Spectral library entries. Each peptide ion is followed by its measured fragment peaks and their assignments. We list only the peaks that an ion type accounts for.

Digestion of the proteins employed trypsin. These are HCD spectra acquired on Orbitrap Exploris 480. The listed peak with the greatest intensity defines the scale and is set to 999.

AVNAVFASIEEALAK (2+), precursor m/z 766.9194
120.081 | 231 = immonium F
129.102 | 168 = y1-H2O+
130.087 | 94 = y1-NH3+
143.118 | 409 = a2+
147.113 | 78 = y1+
171.113 | 317 = b2+
200.139 | 76 = y2-H2O+
201.124 | 202 = y2-NH3+
218.151 | 118 = y2+
285.156 | 960 = b3+
328.198 | 178 = a4+
331.233 | 98 = y3+
356.193 | 999 = b4+
402.273 | 121 = y4+
455.261 | 138 = b5+
531.315 | 150 = y5+
660.357 | 219 = y6+
860.473 | 245 = y8+
931.511 | 213 = y9+
932.508 | 250 = y9+ 13C
1078.574 | 645 = y10+
1177.646 | 150 = y11+
Est. probability: 0.99

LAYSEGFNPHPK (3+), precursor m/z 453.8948
110.071 | 91 = immonium H
120.081 | 407 = immonium F
129.102 | 198 = y1-H2O+
130.086 | 45 = y1-NH3+
136.076 | 999 = immonium Y
147.113 | 102 = y1+
157.133 | 421 = a2+
185.128 | 215 = b2+
189.087 | 98 = int. SE-CO
207.125 | 65 = int. PH-CO
217.082 | 101 = int. SE
223.108 | 157 = int. YS-CO
233.092 | 83 = int. YS-H2O
235.120 | 232 = int. PH
244.166 | 383 = y2+
251.103 | 96 = int. YS
274.104 | 78 = int. SEG
349.162 | 45 = int. NPH
381.224 | 98 = y3+
478.277 | 330 = y4+
575.294 | 42 = y5-NH3+
592.319 | 123 = y5+
739.387 | 74 = y6+
796.409 | 346 = y7+
907.442 | 47 = y8-H2O+
925.451 | 132 = y8+
1012.485 | 260 = y9+
Est. probability: 0.99